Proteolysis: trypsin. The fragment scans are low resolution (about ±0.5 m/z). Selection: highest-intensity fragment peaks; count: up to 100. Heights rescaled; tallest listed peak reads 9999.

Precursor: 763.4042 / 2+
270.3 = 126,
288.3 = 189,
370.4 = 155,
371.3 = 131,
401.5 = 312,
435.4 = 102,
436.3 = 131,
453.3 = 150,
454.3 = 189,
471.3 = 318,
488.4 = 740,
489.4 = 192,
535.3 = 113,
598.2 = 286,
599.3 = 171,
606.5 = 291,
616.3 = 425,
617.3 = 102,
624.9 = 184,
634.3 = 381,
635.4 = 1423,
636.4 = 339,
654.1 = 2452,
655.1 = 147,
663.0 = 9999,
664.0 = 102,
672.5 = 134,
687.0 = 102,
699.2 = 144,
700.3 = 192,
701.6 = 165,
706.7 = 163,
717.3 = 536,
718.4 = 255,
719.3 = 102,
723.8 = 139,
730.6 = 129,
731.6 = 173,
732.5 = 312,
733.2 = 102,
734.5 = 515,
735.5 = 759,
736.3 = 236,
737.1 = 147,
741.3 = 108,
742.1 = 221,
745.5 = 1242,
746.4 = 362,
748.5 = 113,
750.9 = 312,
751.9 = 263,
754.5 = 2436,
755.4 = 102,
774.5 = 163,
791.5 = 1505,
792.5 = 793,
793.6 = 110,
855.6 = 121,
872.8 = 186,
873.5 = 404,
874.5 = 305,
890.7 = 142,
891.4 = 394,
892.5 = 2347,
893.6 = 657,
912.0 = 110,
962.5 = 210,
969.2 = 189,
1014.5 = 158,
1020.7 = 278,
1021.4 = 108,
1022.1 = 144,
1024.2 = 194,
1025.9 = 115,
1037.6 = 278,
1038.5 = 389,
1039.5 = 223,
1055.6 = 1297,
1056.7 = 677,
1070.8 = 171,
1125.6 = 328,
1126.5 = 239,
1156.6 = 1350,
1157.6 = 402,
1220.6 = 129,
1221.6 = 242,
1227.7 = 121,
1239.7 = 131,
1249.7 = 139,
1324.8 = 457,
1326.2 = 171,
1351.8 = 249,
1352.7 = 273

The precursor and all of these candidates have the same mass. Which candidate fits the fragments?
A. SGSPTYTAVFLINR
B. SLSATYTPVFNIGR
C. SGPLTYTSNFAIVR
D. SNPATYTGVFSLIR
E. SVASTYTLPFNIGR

Answer: D
Matched b and y ion counts: 2 for A, 6 for B, 4 for C, 20 for D and 2 for E.

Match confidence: 0.99
What each peak is: 488.4 y4, 489.4 y4 isotope, 616.3 b6-H2O, 634.3 b6, 635.4 y5, 636.4 y5 isotope, 654.1 y12-H2O++, 663.0 y12++, 717.3 b7-H2O, 734.5 y6, 735.5 b7, 736.3 b7 isotope, 754.5 p-H2O++, 791.5 y7, 873.5 b9-H2O, 891.4 b9, 892.5 y8, 893.6 y8 isotope, 1037.6 y9-H2O, 1038.5 b10, 1039.5 b10 isotope, 1055.6 y9, 1056.7 y9 isotope, 1125.6 b11, 1126.5 b11 isotope, 1156.6 y10, 1157.6 y10 isotope, 1221.6 b12-NH3, 1324.8 y12, 1351.8 b13